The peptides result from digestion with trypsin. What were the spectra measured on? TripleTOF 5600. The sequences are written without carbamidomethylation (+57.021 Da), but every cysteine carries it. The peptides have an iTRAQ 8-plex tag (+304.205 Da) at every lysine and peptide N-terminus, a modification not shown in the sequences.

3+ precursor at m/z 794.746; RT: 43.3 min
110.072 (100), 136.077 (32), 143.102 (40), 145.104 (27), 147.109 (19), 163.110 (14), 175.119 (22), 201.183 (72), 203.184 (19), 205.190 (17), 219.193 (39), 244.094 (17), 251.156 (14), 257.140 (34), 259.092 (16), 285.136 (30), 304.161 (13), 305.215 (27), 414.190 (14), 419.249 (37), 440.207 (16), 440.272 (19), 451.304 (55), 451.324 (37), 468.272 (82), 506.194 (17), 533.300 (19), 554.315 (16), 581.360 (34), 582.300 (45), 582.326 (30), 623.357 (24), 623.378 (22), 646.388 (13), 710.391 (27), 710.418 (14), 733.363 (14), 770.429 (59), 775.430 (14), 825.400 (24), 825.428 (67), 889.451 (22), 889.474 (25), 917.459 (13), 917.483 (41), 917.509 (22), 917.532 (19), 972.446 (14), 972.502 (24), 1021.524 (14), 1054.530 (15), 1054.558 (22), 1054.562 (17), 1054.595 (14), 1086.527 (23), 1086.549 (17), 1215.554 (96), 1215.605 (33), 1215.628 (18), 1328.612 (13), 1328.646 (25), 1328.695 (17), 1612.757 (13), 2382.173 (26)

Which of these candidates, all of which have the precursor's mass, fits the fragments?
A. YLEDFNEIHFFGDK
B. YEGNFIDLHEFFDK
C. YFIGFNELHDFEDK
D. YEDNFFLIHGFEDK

A fits best. The counts of b and y ions that match are 14 for A, 2 for B, 2 for C and 2 for D.

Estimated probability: 99%
Assignments: 110.072 = imm. H, 136.077 = imm. Y, 451.324 = y1, 468.272 = b1, 581.360 = b2, 623.357 = y3, 710.391 = b3, 733.363 = b9^2, 770.429 = y4, 825.428 = b4, 917.509 = y5, 972.502 = b5, 1054.562 = y6, 1086.549 = b6, 1215.605 = b7, 1328.646 = b8
Likely co-fragmented peptide: NYPLNDAAETVNEIGSTIR (3+), giving 175.119 = y1, 533.300 = y5, 646.388 = y6, 775.430 = y7, 889.474 = y8, 1021.524 = b6